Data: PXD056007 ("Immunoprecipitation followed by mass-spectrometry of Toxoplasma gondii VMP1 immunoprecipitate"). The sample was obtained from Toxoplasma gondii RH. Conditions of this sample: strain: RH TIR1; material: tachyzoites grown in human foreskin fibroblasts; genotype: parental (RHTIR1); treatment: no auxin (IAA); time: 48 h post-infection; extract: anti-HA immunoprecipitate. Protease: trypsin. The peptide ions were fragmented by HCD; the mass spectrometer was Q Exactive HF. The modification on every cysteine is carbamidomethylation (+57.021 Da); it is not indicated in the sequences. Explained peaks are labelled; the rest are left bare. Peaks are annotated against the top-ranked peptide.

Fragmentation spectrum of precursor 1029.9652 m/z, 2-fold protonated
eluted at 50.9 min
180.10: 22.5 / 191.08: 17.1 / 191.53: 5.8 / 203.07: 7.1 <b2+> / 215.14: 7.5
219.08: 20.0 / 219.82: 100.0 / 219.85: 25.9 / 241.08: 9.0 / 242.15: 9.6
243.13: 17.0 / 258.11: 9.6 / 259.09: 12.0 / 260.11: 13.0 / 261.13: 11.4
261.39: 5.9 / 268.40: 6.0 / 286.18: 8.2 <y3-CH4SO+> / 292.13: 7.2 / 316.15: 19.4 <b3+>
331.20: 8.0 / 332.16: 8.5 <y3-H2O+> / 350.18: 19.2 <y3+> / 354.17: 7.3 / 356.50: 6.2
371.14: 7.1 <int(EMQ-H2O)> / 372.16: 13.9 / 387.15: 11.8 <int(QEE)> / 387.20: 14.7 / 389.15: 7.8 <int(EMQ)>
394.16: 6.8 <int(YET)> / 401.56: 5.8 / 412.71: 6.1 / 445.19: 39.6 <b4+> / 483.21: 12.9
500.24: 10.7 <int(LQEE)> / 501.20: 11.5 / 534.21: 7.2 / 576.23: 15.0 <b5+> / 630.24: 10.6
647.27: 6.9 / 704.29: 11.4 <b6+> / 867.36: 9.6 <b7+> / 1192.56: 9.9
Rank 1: SDLEMQYETLQEELM[+15.9949]AL
Estimated confidence: good, 90%
Alternative assignments: none found
Modifications: oxidation on M15
Formula: C87H139N19O34S2
Precursor mass error: -0.7 ppm
Taxon: Homo sapiens
Neutral mass: 2057.916 Da
Termini: one end was not made by the enzyme